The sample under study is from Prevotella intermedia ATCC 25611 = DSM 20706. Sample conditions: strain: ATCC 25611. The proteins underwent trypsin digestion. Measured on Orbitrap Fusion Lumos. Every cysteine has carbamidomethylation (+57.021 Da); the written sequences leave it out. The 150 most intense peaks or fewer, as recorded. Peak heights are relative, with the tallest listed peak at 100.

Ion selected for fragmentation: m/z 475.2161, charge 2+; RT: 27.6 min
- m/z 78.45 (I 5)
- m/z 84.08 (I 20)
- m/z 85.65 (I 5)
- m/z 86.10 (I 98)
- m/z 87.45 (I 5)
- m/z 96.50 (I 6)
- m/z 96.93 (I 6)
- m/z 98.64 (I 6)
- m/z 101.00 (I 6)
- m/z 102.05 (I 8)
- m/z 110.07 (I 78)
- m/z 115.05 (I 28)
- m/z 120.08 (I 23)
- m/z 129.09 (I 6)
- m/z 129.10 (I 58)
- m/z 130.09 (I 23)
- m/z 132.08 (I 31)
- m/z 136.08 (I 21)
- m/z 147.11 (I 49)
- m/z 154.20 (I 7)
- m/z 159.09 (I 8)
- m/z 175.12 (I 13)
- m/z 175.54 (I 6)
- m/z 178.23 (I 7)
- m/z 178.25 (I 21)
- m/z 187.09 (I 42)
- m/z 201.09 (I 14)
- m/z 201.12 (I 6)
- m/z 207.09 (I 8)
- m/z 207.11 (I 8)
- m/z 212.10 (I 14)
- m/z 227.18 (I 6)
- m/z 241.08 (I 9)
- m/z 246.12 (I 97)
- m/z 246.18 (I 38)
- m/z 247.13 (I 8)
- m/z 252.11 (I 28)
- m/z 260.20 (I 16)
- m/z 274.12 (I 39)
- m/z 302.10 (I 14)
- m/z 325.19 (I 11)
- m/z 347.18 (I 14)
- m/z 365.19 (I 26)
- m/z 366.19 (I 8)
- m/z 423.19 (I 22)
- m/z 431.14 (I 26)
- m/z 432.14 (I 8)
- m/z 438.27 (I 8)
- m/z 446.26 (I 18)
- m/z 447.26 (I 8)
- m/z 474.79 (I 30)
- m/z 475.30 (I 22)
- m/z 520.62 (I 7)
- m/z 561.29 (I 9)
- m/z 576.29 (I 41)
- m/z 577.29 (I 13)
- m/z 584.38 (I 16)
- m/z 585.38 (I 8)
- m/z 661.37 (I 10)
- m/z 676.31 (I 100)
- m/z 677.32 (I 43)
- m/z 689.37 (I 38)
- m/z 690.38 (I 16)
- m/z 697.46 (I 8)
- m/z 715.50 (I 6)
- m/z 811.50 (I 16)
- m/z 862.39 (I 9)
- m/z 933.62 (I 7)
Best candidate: SWDDAEVK
Chance of being right: 0.99
PTMs: none
Elemental formula: C41H60N10O16
Theoretical neutral mass: 948.4189 Da
Error: -1.3 ppm
Intensity explained: 42%
Bonds covered: 6 of 7
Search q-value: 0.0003
Observed mass: 948.418 Da
Order not shown by the fragments: A5-E6
Peak labels: imm(K-17) = 84.08, imm(E) = 102.05, y1-18 = 129.10, y1-17 = 130.09, y1 = 147.11, imm(W) = 159.09, a2 = 246.12, y2 = 246.18, a2 isotope = 247.13, b2 = 274.12, int. DDA = 302.10, y7-17(2+) = 423.19, int. DDAE = 431.14, int. DDAE isotope = 432.14, y4 = 446.26, y4 isotope = 447.26, y5 = 561.29, y6 = 676.31, y6 isotope = 677.32, y7 = 862.39
Another precursor seems to contribute: HNLPNIIK/2 at m/z 474.78, with b2 = 252.11, y2 = 260.20, b3 = 365.19, b5 = 576.29, y5 = 584.38, b6 = 689.37, y6 = 697.46, y7 = 811.50